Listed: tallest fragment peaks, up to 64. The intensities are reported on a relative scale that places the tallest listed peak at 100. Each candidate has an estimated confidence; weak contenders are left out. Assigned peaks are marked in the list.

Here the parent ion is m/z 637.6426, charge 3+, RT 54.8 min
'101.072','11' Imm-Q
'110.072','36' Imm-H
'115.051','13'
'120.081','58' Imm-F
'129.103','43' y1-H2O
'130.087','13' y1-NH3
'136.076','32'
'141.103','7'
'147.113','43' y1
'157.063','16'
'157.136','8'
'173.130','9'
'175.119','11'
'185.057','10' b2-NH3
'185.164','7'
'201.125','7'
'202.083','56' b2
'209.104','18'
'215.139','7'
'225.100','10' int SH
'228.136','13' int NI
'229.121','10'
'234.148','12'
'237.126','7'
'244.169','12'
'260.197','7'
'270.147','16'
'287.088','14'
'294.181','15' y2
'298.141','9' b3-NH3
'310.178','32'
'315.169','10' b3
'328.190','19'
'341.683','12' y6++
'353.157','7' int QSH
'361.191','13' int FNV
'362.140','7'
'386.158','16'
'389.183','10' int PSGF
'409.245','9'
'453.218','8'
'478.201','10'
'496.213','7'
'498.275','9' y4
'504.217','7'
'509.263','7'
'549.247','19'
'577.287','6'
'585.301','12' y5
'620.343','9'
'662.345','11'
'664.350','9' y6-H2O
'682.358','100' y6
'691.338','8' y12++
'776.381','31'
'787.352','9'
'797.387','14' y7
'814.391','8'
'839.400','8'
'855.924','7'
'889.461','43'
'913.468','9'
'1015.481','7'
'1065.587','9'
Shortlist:
#1 SNIQSHSFNVDPSGFFK (99%)
Calculated mass: 1909.8959 Da; Precursor mass error: +5.3 ppm; Cleavages seen: 9 of 16; Source protein: Mitochondrial nuclease (NUC1, P08466); Species: Saccharomyces cerevisiae; Neutral mass: 1909.906 Da; Order taken from the database: S1-N2, Q4-S5, H6-V10, G14-F15

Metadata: organism=Saccharomyces cerevisiae. Experimental condition: material: mitochondria; genotype: fmp40 deletion; method: Orbitrap Exploris 480, DDA positive mode. Protease used: trypsin. For these spectra the fragmentation method was HCD.